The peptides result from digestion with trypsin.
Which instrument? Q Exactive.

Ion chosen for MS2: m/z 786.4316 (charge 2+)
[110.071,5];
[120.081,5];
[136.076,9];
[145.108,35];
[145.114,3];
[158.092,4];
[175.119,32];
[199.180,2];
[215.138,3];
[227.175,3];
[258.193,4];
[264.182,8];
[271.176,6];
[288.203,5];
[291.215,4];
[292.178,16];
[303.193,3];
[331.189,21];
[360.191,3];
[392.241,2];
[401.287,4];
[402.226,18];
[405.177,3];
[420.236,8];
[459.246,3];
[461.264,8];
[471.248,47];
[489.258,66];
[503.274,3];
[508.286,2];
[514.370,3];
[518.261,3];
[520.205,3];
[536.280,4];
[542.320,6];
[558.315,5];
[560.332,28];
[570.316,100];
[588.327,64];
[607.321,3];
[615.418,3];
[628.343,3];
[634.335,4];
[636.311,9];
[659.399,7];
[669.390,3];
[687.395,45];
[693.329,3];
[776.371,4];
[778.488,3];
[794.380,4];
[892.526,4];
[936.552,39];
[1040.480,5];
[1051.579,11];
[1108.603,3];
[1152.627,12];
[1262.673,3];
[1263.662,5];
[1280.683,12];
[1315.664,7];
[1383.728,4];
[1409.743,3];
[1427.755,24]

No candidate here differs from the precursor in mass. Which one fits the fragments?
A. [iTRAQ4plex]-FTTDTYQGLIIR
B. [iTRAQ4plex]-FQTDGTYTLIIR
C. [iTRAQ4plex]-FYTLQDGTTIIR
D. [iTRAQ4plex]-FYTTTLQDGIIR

B, namely [iTRAQ4plex]-FQTDGTYTLIIR. b and y ion matches: 6 for A, 15 for B, 5 for C and 5 for D.

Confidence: firm, 99%
Identified fragments: y8 at 936.55; intact tag at 145.11; y1 at 175.12; b2-H2O at 402.23; b1 at 292.18; y10 at 1152.63; y11 at 1280.68; y9 at 1051.58; imm Y at 136.08; b4 at 636.31; a1 at 264.18; b2 at 420.24; y2-NH3 at 271.18; y11-NH3 at 1263.66; b8-H2O at 1040.48; imm F at 120.08; y2 at 288.20; b6 at 794.38; b6-H2O at 776.37; y3 at 401.29; y1-NH3 at 158.09; y6 at 778.49; y11-H2O at 1262.67; b3-H2O at 503.27; y4 at 514.37; b5 at 693.33; y5 at 615.42; a2 at 392.24